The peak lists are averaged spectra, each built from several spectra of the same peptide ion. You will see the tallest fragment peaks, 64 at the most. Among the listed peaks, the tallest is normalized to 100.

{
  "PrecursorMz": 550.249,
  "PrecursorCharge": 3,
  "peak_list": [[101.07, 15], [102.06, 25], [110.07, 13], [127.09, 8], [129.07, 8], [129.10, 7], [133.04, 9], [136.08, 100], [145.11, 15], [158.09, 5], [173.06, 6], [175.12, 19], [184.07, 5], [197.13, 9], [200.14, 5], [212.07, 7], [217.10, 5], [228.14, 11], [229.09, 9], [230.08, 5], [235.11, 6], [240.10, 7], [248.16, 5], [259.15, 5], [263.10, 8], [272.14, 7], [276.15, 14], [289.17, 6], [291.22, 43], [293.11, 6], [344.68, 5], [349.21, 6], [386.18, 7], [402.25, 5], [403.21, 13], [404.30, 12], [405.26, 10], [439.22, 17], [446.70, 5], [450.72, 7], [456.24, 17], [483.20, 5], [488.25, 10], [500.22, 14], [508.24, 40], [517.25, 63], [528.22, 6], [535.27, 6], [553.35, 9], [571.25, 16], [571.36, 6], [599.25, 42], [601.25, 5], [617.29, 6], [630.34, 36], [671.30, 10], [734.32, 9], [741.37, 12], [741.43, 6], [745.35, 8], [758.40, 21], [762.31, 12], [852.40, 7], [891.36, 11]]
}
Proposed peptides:
1. [+144.1021]-MYC[+57.0215]YEQINNNR: very strong, 99%
Mods: an iTRAQ 4-plex tag on the N-terminus and carbamidomethylation on C3 | Molecular formula: C66[13C]3H105N20[15N]O22S2 | Theoretical neutral mass: 1647.7255 Da | Bond coverage: 10 of 10 | Order not shown by the fragments: none
What each peak is: 101.07 -> imm. Q, 102.06 -> imm. E, 133.04 -> imm. C(cam), 136.08 -> imm. Y, 145.11 -> whole tag, 158.09 -> y1-17, 175.12 -> y1, 200.14 -> internal IN-28, 228.14 -> internal IN, 229.09 -> internal NN, 248.16 -> a1, 272.14 -> y2-17, 276.15 -> b1, 289.17 -> y2, 293.11 -> internal YE, 386.18 -> y3-17, 403.21 -> y3, 439.22 -> b2, 500.22 -> y4-17, 517.25 -> y4, 571.25 -> a3, 599.25 -> b3, 630.34 -> y5, 734.32 -> a4, 741.37 -> y6-17, 758.40 -> y6, 762.31 -> b4, 891.36 -> b5

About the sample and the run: The origin of the sample is Plasmodium falciparum. Peptide fragmentation: HCD.